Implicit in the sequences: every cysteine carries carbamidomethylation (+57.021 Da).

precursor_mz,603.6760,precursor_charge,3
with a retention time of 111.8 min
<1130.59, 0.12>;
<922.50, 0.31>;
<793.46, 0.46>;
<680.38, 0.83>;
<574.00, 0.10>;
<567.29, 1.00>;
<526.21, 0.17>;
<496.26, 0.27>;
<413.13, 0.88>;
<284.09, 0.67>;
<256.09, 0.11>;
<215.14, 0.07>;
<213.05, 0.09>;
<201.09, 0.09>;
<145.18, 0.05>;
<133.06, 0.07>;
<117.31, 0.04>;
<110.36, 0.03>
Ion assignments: b5 567.29 | b6 680.38 | b7 793.46 | int IT 215.14
Putative peptide: QHITSLLSDTPDKIIK (prob. 0.60)
Neutral mass: 1808.006 Da

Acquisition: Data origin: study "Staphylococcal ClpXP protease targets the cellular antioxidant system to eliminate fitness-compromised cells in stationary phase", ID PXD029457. Origin (species): Staphylococcus aureus. Peptides were generated by digestion with trypsin. The data come from Orbitrap Fusion Lumos.